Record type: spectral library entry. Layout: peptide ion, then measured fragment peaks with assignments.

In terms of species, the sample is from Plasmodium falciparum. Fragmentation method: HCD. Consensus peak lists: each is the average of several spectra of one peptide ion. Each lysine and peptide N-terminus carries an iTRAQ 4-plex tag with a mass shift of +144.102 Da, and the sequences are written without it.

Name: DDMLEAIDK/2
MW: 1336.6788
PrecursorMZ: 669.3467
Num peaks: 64
102.055 8 imm E
104.053 3 imm M
110.072 7
129.103 9
130.087 3
136.076 12
145.109 17 tag ion
147.113 6
175.120 6
188.151 8
193.098 4
198.088 3
201.088 4 int EA
201.124 3 int ID-CO
212.104 3
217.083 4
226.156 3
228.183 5
229.120 3 int ID
235.109 4
244.167 12
245.079 3
260.137 13 b1
263.104 11
291.216 100 y1
297.121 4
300.121 5
302.126 5
303.180 4
357.264 5
375.165 53 b2
380.147 3
392.148 7
406.244 22 y2
408.717 8
437.228 7
454.281 14
478.212 7 a3
488.305 10
501.283 4
506.207 34 b3
519.329 12 y3
525.319 7
590.367 20 y4
591.296 6 a4
615.326 10
619.291 16 b4
619.347 5
626.367 6
652.347 5
661.332 3
701.401 5 y5-H2O
719.410 14 y5
733.391 4
748.335 16 b5
819.373 13 b6
832.496 9 y6
842.442 3
847.491 10
891.461 3
963.537 6 y7
1047.484 3 b8
1078.567 3 y8
1193.599 9
Confidence: 99%

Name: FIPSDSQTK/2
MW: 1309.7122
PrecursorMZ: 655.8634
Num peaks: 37
110.071 5
143.109 1
145.108 21 tag ion
173.514 2
185.092 2 int PS
228.183 2
264.184 8 a1
291.215 17 y1
292.178 31 b1
300.119 2 int PSD
374.251 1 y2-H2O
377.267 4 a2
387.150 1 int PSDS
392.263 16 y2
405.262 16 b2
453.736 6 y7++
502.312 2 b3
503.295 3 y3-NH3
510.278 3 y8++
515.211 2 int PSDSQ
520.321 2 y3
563.334 2
589.345 4 b4
598.246 2
607.354 36 y4
646.856 2 precursor-H2O++
704.371 7 b5
722.381 6 y5
762.363 2
809.414 9 y6
888.455 6 y7-H2O
889.447 5 y7-NH3
904.457 2
905.462 4
906.466 100 y7
1019.550 10 y8
1166.619 9
Confidence: 99%

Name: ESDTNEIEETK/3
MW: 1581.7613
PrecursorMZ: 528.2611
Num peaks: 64
102.055 18 imm E
105.526 7
127.804 6
128.140 6
137.886 6
142.447 7
152.057 8
162.131 6
174.230 6
197.962 6
213.993 6
216.592 6
221.404 6
236.780 6
241.081 7
270.845 5
291.197 7
291.210 9 y1
299.664 6
307.668 12
318.508 6
333.461 7
341.212 7
341.709 8
355.207 9
361.266 5
392.261 17 y2
393.157 5
402.162 9
423.091 5
473.111 6
476.209 10 b3
487.266 7
494.530 6
503.293 11 y3-H2O
521.304 22 y3
526.203 6
572.461 6
577.258 7 b4
632.336 31 y4-H2O
646.528 7
650.346 58 y4
662.018 6
683.212 6
691.300 40 b5
745.336 6
764.439 6
792.350 9 a6
820.342 100 b6
852.957 6
858.894 7
913.754 6
933.427 12 b7
945.179 6
985.203 6
1034.686 7
1163.216 7
1196.963 6
1267.678 6
1286.567 6
1288.538 6
1329.697 6
1553.949 6
1559.431 6
Confidence: 99%

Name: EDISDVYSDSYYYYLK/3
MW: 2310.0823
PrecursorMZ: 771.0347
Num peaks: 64
101.071 6
102.055 10 imm E
110.072 18
129.103 10
130.087 5
136.076 100 imm Y
145.108 18 tag ion
145.114 6
147.113 7
159.092 6
173.129 7 int IS-CO
175.119 8
175.145 7
183.150 5
201.124 6 int IS
212.104 5
215.140 6
223.109 5
228.135 8
233.129 6
243.135 6
246.182 5
258.195 6
261.125 5
272.089 5
274.154 7 b1
291.216 63 y1
292.134 8
292.180 12
299.140 10 int YY-CO
327.135 8 int YY
387.237 6
388.269 5
389.181 10 b2
404.301 29 y2
405.263 6
431.263 13
439.250 6
489.212 6
496.272 5
500.322 13
502.265 10 b3
522.287 26
540.297 16
544.349 12
567.365 19 y3
599.391 7
601.345 6
603.254 8
621.355 11
639.365 9
645.866 7
691.417 13
695.316 7
704.326 40 b5
713.325 7
730.430 18 y4
803.393 30 b6
819.479 5
825.456 7
831.366 12
893.498 10 y5
930.432 9
966.459 8 b7
Confidence: 99%

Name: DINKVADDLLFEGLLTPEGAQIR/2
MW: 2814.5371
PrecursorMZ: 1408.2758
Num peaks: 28
110.071 14
145.108 26 tag ion
173.517 54
175.119 40 y1
228.182 18
260.136 14 b1
291.216 15
487.264 20 b3
544.320 53 y5
637.357 13
731.468 29 a4
753.389 14 y7-NH3
759.461 94 b4
770.417 100 y7
830.534 20 a5
858.531 56 b5
871.463 36 y8
900.497 11
929.569 23 b6
985.549 14
1045.596 17
1154.651 30 y11
1159.620 41 b8
1165.650 10
1279.213 23
1399.763 18 precursor-NH3++
1430.769 16 y13
1431.755 15 y13 13C
Confidence: 99%